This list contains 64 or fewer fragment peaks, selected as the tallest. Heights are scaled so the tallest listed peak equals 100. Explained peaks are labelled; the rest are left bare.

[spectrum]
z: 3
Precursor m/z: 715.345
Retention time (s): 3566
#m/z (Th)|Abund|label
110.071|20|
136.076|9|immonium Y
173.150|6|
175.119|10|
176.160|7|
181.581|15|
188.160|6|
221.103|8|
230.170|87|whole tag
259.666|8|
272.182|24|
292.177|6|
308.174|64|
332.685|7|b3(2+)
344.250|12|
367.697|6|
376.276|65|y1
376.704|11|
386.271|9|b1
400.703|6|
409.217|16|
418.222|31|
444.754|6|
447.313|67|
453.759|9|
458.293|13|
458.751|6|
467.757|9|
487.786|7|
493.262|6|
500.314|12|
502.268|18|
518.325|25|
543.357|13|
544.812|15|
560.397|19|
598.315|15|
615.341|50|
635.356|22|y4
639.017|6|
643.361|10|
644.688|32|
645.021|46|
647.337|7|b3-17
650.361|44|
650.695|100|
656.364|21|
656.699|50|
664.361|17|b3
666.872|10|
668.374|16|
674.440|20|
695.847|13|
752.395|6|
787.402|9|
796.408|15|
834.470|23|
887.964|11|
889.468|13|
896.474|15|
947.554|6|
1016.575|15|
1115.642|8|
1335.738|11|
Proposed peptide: (tmt)-RYDS(ph)IES(ph)LRGSDK(tmt)
Est. probability: 85%
Modified residues: a TMT 6/10/11-plex tag on the N-terminus, phosphorylation on S4, phosphorylation on S7 and a TMT 6/10/11-plex tag on K13; Intensity explained: 18%; Cleavages seen: 4 of 12; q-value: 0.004; Protein match: Zinc finger protein, putative (PF3D7_0308100, O77322); Location: 952-964; Organism: Plasmodium falciparum; Neutral mass: 2143.013 Da

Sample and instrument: The biological source of the sample is Plasmodium falciparum 3D7. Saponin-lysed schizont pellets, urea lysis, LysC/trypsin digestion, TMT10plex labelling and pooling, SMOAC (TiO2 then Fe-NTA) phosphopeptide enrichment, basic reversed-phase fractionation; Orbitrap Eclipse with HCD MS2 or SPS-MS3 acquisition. Conditions of this sample: strain: 3D7 DiCre PP7-HA:loxP; material: schizonts (saponin-lysed parasite pellet); medium: RPMI 1640 with Albumax II in human erythrocytes; extract: SMOAC phosphopeptide enrichment, basic reversed-phase fractionation; tmt channels: vehicle (DMSO) vs rapamycin-induced PP7 disruption, 5 each; fraction: fraction 4. The protease here was trypsin. The measurements used Orbitrap Eclipse as the mass spectrometer and HCD for fragmentation.